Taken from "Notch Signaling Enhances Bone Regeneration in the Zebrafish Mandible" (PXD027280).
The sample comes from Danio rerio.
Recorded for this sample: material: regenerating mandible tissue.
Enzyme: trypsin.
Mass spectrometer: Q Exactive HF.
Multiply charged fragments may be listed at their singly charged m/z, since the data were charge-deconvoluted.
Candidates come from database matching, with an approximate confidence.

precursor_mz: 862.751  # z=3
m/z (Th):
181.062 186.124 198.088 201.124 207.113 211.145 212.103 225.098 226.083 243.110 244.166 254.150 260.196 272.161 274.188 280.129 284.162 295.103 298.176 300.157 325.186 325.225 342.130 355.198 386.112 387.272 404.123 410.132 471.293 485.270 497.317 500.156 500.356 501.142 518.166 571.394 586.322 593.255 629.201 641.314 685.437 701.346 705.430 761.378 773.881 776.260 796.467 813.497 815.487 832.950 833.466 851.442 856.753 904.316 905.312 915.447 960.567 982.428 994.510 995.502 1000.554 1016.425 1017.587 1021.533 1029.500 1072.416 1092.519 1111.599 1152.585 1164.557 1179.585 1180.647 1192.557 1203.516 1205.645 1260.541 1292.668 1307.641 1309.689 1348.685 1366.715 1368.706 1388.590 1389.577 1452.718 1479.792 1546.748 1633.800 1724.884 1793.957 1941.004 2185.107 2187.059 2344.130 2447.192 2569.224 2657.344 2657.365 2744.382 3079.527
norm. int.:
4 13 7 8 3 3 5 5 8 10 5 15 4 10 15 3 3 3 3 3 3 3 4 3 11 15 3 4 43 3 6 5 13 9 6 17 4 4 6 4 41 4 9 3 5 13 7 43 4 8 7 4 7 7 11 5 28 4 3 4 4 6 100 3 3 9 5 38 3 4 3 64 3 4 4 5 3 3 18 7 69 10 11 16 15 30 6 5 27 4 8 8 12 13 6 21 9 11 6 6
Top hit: QNC[Carbamidomethyl]DQFEK[Carbamidomethyl]LGEYGFQNALIVR (90%)
Modified residues: carbamidomethylation on C3 and carbamidomethylation on K8
Formula: C113H172N32O36S
Intensity explained: 59%
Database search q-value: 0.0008
Protein: Albumin (ALB, P02769)
Position in protein: 413-433
Organism: Bos taurus
Residues whose order the peaks leave open: Q1-N2, C3-D4, V20-R21
Marked peaks: 225.098 b2-H2O, 226.083 b2-NH3, 243.110 b2, 274.188 y2, 300.157 internal LGE, 386.112 b3-NH3, 387.272 y3, 404.123 internal C[Carbamidomethyl]DQ, 485.270 internal EK[Carbamidomethyl]LG, 500.156 b4-H2O, 500.356 y4, 501.142 b4-NH3, 518.166 b4, 571.394 y5, 629.201 b5-NH3, 685.437 y6, 776.260 b6-NH3, 796.467 y7-NH3, 813.497 y7, 832.950 y14 2+, 856.753 parent-H2O 3+, 904.316 b7-H2O, 905.312 b7-NH3, 960.567 y8, 1000.554 y9-NH3, 1017.587 y9, 1180.647 y10, 1203.516 b9-NH3, 1260.541 b10-NH3, 1292.668 y11-NH3, 1309.689 y11, 1366.715 y12, 1388.590 b11-H2O, 1389.577 b11-NH3, 1479.792 y13, 1793.957 y15, 1941.004 y16, 2344.130 y19